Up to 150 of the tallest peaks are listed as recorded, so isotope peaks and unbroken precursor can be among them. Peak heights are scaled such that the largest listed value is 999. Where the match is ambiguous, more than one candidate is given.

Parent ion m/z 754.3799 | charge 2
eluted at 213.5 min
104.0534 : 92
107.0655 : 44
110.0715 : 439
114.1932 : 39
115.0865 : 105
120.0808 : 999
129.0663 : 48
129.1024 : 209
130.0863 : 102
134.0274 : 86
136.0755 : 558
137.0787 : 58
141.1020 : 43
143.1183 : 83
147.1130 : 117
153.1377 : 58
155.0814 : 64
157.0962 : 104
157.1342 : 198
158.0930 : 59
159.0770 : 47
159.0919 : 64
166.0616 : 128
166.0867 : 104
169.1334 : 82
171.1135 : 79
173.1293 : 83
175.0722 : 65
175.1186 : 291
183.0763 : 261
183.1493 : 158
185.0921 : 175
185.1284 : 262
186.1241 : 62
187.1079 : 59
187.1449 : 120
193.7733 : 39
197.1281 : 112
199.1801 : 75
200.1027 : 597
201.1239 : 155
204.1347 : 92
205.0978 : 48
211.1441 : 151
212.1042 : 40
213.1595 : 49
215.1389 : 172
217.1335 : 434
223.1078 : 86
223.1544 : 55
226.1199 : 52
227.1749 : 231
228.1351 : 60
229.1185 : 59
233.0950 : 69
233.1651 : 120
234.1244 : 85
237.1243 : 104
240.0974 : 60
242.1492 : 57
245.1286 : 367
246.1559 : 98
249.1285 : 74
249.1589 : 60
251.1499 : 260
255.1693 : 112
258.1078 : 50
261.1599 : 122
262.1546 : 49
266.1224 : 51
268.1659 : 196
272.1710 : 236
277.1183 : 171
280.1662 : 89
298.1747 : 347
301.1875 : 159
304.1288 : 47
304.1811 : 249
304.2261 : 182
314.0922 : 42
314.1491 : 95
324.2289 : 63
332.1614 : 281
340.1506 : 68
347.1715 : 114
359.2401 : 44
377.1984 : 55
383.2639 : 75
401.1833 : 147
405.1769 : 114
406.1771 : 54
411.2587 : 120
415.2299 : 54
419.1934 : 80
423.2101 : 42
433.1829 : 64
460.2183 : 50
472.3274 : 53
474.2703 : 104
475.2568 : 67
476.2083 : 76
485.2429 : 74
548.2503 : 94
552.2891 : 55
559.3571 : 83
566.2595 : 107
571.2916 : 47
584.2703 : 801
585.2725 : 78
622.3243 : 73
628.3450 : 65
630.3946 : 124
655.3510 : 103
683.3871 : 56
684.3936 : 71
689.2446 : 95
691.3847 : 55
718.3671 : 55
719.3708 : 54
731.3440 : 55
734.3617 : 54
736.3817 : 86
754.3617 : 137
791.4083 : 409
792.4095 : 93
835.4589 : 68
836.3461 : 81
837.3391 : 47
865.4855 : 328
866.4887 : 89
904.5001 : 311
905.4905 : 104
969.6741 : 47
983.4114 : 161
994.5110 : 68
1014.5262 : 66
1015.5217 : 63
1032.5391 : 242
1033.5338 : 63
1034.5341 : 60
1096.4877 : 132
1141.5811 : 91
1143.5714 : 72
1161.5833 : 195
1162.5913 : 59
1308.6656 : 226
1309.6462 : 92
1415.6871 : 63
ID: AQFEQLC[+58.0055]ASLLAR
Match confidence: high
Chemical formula: C65H106N18O21S
Monoisotopic mass: 1506.7501 Da
Mass error: -3.2 ppm
Backbone bonds with an ion: 11 of 12
Fragment ions: y1 +R at 175.1186; y2 +A at 246.1559; y3 +L at 359.2401; y4 +L at 472.3274; y5 +S at 559.3571; y6 +A at 630.3946; y7 +C[+58.0055] at 791.4083; y8 +L at 904.5001; y9 +Q at 1032.5391; y10 +E at 1161.5833; y11 +F at 1308.6656; b2 +AQ at 200.1027; b3 +F at 347.1715; b4 +E at 476.2083; y1-NH3 at 158.0930; y10-H2O at 1143.5714; b2-NH3 at 183.0763; internal-QFE at 405.1769; F immonium at 120.0808; internal-QFE 13C at 406.1771; y7 13C at 792.4095; y9 13C at 1033.5338; y9 13C2 at 1034.5341; y10 13C at 1162.5913
Apparently also in the isolation window: SPLIIFADC[+58.0055]DLNK (2+, m/z 753.88): y1 at 147.1130; b2 at 185.0921; b3 at 298.1747; b4 at 411.2587; y7 at 836.3461; y8 at 983.4114

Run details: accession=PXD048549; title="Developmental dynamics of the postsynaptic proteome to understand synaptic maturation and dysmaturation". Species listed for the study: Callithrix jacchus and Mus musculus. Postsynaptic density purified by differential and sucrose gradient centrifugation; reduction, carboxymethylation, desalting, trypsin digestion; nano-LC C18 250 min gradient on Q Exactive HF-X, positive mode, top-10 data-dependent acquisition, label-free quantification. Sample conditions: health: normal; time: adult; extract: postsynaptic density fraction. Protease for the digest: trypsin. Fragmentation was carried out by HCD, with Q Exactive HF-X as the instrument.